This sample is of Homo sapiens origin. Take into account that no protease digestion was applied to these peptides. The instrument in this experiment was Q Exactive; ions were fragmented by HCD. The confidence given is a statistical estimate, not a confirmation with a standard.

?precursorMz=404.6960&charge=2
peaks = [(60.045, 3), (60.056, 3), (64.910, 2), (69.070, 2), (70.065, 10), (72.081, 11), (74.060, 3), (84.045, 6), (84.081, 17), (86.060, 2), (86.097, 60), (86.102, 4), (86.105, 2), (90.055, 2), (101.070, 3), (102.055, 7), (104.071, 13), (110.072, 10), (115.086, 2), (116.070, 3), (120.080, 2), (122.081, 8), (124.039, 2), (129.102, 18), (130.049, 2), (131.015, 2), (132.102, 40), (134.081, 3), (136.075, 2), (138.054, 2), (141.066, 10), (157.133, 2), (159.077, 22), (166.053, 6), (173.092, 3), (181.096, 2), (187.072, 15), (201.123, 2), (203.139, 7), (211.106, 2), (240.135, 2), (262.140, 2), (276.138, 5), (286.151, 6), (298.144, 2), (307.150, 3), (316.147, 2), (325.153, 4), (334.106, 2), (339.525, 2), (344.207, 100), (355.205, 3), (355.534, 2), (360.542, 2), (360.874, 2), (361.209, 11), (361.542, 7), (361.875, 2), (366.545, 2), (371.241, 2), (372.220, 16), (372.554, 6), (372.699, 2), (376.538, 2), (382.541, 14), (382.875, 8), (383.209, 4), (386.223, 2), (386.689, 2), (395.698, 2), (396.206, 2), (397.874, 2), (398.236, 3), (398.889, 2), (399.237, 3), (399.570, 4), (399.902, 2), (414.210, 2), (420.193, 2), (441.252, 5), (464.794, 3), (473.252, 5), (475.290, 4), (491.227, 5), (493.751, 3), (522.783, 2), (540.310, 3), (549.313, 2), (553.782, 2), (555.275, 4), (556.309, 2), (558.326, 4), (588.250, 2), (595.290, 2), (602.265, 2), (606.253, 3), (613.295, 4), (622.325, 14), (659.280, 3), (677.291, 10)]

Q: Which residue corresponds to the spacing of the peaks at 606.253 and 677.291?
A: The spacing of 71.038 matches alanine (A), whose residue mass is 71.037.

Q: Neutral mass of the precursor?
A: Evaluating 2 × (m/z − 1.00728) gives 807.377 Da.

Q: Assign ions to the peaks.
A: 60.05 -> immonium S; 84.05 -> immonium E-18; 84.08 -> immonium K-17; 86.10 -> immonium L/I; 102.06 -> immonium E; 132.10 -> y1; 159.08 -> a2; 187.07 -> b2; 203.14 -> y2; 334.11 -> b3; 372.70 -> precursor-64^2; 395.70 -> precursor-18^2; 420.19 -> internal M[Oxidation]KGS; 475.29 -> y5; 558.33 -> y6-64; 588.25 -> b6-18; 606.25 -> b6; 613.30 -> b7-64; 622.33 -> y6; 659.28 -> b7-18; 677.29 -> b7

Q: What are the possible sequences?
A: GEM[Oxidation]KGSAI
Reliability: 85%
Alternative assignments: other (15%)

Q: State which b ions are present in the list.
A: b2, b3, b6 and b7.